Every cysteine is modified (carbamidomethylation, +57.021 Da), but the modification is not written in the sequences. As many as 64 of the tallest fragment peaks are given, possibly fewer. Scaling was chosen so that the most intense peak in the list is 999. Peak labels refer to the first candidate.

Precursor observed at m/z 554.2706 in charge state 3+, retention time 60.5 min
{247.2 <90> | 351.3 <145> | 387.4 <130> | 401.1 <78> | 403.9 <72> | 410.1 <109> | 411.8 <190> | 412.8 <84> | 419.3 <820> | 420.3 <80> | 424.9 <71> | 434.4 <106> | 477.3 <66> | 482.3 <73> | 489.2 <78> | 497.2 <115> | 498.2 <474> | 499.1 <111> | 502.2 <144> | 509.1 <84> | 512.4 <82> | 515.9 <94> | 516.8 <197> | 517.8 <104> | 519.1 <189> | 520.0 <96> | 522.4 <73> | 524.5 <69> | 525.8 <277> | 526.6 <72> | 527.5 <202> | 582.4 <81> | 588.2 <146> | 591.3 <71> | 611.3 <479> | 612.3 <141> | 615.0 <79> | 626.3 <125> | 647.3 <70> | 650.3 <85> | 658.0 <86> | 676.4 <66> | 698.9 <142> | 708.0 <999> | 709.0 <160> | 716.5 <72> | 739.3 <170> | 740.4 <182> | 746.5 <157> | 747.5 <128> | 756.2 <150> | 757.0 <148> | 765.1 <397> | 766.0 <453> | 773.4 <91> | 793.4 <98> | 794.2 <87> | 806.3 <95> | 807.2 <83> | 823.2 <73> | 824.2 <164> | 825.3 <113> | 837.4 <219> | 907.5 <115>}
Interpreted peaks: 351.3 -> y(3), 498.2 -> y(4), 611.3 -> y(5), 740.4 -> y(6), 837.4 -> y(7), 419.3 -> y(7)^2, 708.0 -> y(12)^2, 765.1 -> y(13)^2, 824.2 -> b(7), 582.4 -> b(10)^2, 591.3 -> y(10)-H2O^2, 806.3 -> b(7)-H2O, 516.8 -> b(9)-H2O^2, 499.1 -> y(4) 13C, 612.3 -> y(5) 13C, 825.3 -> b(7) 13C
Best hit: MDTNK(+4)DDPELM(ox)LGR(+6) - secure
Mods: a SILAC label on K5, oxidation on M11 and a heavy SILAC label on R14
Monoisotopic mass: 1659.7841 Da
Precursor mass error: +3.5 ppm
Cleavages seen: 7 of 13
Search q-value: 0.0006
Source protein: Serine/threonine-protein kinase mTOR (MTOR, P42345)
Taxon: Homo sapiens

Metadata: The sample originates from Homo sapiens. Sample conditions: strain: RPE-1; material: cell lysate; extract: GFP nanotrap immunoprecipitation; silac channels: GFP (light), GFP-SNX3 (medium), GFP-SNX12 (heavy). Enzyme: trypsin. MS/MS on LTQ Orbitrap Velos, fragmentation by CID. Low-resolution MS/MS; allow 0.5 m/z on fragment masses.